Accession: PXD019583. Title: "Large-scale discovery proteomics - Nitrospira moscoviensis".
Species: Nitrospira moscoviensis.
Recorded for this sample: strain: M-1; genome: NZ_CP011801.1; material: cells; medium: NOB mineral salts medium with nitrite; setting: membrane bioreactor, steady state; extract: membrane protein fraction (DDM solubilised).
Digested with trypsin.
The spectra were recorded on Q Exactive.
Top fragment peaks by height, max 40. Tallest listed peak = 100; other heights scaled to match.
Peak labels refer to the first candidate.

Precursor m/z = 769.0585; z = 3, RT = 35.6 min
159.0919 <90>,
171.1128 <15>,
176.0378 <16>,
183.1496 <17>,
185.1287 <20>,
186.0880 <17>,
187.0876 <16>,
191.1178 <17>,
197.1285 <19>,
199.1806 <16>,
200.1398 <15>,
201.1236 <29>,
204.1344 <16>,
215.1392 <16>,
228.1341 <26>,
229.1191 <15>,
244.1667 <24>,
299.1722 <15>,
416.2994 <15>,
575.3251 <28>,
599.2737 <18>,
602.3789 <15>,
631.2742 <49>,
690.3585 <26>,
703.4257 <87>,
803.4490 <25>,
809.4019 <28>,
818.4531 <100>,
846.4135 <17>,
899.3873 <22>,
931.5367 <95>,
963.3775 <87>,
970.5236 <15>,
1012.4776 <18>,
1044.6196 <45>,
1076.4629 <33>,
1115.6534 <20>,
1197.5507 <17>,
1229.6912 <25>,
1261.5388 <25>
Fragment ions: 416.2994: y3, 602.3789: y4, 703.4257: y5, 818.4531: y6, 931.5367: y7, 1044.6196: y8, 1115.6534: y9, 1229.6912: y10, 176.0378: b1, 963.3775: b9, 1076.4629: b10, 1261.5388: b12, 631.2742: b12++, 200.1398: y3-NH3++, 1197.5507: b12-CH4SO, 171.1128: internal-GI, 185.1287: internal-AL, 186.0880: internal-NA, 201.1236: internal-LD-CO, 228.1341: internal-IN, 229.1191: internal-LD, 299.1722: internal-INA, 159.0919: imm(W)
Proposed sequence: (+27.99)-M(+15.99)GNTRMNGGINALLDTWIRK
Conf.: toss-up, 60%
Runners-up: (+27.99)-MGNTRM(+15.99)NGGINALLDTWIRK (long shot, 25%)
Same sequence; the site is what is uncertain.